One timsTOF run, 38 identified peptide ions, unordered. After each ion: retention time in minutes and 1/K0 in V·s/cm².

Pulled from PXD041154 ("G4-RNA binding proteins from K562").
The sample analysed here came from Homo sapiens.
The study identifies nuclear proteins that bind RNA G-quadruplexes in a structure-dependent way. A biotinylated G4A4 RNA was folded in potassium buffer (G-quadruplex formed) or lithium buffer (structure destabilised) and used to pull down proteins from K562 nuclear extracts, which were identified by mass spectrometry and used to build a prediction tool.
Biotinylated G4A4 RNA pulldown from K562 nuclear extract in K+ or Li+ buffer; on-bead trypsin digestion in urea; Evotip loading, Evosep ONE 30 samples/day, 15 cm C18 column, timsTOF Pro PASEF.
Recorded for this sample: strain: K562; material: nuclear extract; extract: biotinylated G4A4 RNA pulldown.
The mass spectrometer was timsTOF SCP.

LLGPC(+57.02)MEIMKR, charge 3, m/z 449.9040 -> 1/K0 0.749, RT 24.5 min
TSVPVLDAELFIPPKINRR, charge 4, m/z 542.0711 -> 1/K0 0.808, RT 33.0 min
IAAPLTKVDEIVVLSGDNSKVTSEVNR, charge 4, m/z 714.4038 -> 1/K0 0.964, RT 30.7 min
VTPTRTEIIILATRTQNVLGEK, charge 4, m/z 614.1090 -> 1/K0 0.836, RT 32.2 min
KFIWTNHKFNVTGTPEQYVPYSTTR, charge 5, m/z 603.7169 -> 1/K0 0.902, RT 26.9 min
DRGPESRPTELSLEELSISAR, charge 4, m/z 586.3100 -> 1/K0 0.870, RT 28.0 min
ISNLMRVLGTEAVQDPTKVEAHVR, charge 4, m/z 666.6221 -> 1/K0 0.915, RT 28.3 min
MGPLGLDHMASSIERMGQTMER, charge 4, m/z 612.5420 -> 1/K0 0.892, RT 35.5 min
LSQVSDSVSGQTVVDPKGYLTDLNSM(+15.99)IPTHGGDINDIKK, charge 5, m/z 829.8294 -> 1/K0 1.051, RT 30.2 min
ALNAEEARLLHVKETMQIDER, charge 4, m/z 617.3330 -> 1/K0 0.874, RT 24.6 min
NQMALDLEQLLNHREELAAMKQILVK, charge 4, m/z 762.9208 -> 1/K0 0.959, RT 40.8 min
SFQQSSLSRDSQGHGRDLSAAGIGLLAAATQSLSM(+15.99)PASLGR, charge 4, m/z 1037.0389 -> 1/K0 1.215, RT 38.7 min
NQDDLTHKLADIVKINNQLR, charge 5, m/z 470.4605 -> 1/K0 0.796, RT 31.1 min
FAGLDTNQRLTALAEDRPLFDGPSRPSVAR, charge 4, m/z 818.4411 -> 1/K0 0.991, RT 30.2 min
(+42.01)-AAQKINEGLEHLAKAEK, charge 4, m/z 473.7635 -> 1/K0 0.758, RT 26.8 min
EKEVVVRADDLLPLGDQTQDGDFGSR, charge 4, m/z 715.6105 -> 1/K0 0.804, RT 28.9 min
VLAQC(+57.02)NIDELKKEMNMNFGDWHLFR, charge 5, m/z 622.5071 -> 1/K0 0.878, RT 40.4 min
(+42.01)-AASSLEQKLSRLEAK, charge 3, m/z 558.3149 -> 1/K0 0.812, RT 29.7 min
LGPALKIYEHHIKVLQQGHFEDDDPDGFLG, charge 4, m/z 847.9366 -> 1/K0 0.916, RT 31.2 min
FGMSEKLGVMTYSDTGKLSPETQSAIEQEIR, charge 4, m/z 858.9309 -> 1/K0 1.069, RT 31.7 min
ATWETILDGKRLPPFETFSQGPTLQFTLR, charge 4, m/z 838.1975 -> 1/K0 0.871, RT 42.2 min
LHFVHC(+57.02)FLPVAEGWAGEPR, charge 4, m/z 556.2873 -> 1/K0 0.860, RT 32.2 min
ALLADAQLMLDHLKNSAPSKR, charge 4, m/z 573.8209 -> 1/K0 0.822, RT 34.0 min
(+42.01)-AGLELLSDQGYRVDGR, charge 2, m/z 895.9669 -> 1/K0 1.116, RT 35.9 min
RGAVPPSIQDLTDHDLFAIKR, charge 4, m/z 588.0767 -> 1/K0 0.853, RT 29.9 min
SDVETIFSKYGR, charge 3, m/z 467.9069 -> 1/K0 0.761, RT 26.6 min
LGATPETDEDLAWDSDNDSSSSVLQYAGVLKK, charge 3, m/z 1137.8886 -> 1/K0 1.175, RT 35.1 min
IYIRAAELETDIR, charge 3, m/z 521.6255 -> 1/K0 0.780, RT 26.0 min
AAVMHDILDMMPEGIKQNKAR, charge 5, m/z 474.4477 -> 1/K0 0.793, RT 29.7 min
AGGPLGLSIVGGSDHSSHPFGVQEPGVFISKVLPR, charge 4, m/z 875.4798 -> 1/K0 1.102, RT 36.6 min
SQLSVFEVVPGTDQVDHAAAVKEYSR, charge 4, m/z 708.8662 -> 1/K0 0.975, RT 29.3 min
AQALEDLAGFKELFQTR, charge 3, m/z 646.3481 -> 1/K0 0.894, RT 39.7 min
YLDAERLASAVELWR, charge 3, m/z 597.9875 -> 1/K0 0.821, RT 39.8 min
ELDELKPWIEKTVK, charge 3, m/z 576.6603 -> 1/K0 0.837, RT 29.2 min
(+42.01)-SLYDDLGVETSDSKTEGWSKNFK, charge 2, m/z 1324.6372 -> 1/K0 1.289, RT 32.2 min
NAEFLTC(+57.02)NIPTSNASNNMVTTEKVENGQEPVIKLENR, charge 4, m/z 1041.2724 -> 1/K0 0.972, RT 29.1 min
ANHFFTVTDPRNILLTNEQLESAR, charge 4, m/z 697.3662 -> 1/K0 0.921, RT 33.4 min
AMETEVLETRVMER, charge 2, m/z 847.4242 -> 1/K0 1.105, RT 24.4 min